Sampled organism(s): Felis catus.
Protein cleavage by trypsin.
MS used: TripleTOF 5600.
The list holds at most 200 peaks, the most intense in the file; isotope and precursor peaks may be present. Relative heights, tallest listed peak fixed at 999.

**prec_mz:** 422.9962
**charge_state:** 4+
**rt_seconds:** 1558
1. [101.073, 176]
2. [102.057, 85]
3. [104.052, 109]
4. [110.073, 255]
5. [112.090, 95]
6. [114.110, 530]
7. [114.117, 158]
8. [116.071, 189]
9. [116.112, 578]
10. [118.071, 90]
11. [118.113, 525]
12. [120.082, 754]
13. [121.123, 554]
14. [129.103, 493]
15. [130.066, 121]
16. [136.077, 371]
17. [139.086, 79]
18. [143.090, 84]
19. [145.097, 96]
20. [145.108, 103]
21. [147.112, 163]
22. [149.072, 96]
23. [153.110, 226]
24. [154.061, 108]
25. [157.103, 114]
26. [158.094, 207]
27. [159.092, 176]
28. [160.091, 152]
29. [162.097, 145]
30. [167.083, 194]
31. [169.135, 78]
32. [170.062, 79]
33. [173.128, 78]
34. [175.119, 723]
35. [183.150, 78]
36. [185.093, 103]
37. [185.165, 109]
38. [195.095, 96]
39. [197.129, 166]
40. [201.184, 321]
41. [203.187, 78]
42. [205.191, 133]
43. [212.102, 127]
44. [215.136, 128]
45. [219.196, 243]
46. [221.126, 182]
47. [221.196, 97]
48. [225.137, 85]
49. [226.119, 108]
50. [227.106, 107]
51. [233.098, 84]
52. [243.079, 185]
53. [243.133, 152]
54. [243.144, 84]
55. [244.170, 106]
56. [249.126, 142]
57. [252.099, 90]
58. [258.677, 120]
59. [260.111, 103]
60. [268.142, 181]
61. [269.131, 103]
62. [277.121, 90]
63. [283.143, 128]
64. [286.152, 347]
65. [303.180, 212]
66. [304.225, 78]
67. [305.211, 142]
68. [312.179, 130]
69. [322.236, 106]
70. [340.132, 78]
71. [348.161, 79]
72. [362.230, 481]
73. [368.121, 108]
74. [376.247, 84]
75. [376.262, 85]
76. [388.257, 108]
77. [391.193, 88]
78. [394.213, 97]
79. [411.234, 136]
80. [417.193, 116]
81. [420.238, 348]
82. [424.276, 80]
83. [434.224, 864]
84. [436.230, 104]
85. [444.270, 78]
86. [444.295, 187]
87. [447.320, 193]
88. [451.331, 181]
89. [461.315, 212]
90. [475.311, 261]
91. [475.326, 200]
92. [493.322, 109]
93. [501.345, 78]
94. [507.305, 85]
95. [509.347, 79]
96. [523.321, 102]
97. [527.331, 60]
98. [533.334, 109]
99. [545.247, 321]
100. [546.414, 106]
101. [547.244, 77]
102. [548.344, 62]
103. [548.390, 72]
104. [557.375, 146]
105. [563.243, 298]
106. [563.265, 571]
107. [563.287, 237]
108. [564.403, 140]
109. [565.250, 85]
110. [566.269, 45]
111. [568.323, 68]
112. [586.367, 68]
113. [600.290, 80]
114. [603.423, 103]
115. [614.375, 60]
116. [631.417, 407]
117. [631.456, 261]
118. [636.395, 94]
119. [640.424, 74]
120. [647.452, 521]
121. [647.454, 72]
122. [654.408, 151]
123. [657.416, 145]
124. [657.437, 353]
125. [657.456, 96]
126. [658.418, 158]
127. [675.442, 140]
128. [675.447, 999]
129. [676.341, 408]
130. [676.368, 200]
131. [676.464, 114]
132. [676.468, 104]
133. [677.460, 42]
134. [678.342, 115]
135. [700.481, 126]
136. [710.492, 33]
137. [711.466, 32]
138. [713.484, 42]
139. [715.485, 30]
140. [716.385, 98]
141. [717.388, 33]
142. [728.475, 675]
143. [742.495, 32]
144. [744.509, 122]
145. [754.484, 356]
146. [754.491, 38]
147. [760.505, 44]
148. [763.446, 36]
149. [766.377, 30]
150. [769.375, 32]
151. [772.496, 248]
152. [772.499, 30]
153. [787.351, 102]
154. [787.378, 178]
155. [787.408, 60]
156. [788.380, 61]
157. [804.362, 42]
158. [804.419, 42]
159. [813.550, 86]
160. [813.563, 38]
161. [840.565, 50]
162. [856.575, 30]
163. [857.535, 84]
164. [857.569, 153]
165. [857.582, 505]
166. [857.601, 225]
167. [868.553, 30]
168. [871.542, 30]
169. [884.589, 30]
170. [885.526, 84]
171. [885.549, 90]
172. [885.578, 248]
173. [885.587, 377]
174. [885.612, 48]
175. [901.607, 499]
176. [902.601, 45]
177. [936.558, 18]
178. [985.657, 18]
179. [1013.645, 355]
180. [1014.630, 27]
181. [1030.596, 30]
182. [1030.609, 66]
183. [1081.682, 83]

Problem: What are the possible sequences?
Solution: [iTRAQ8plex]-RLTPLQLEMQR
Conf.: 99%

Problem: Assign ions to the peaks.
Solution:
m/z 104.052: M immonium
m/z 114.110: reporter ion
m/z 114.117: reporter ion
m/z 116.112: reporter ion
m/z 118.113: reporter ion
m/z 158.094: y1-NH3
m/z 175.119: y1
m/z 286.152: y2-NH3
m/z 303.180: y2
m/z 305.211: whole tag
m/z 417.193: y3-NH3
m/z 434.224: y3
m/z 461.315: b1
m/z 545.247: y4-H2O
m/z 546.414: a2
m/z 557.375: b2-NH3
m/z 563.265: y4
m/z 647.452: a3
m/z 657.437: b3-H2O
m/z 658.418: b3-NH3
m/z 675.447: b3
m/z 676.341: y5
m/z 744.509: a4
m/z 754.484: b4-H2O
m/z 772.496: b4
m/z 787.378: y6-NH3
m/z 788.380: y6-NH3+i
m/z 804.419: y6
m/z 868.553: b5-NH3
m/z 885.587: b5
m/z 1013.645: b6

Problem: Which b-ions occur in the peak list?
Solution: b1, b3, b4, b5 and b6.

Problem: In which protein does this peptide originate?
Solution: DBC1/CARP1 catalytically inactive NUDIX hydrolase domain-containing protein (CCAR2, A0ABI8A8M2), residues 890 to 900.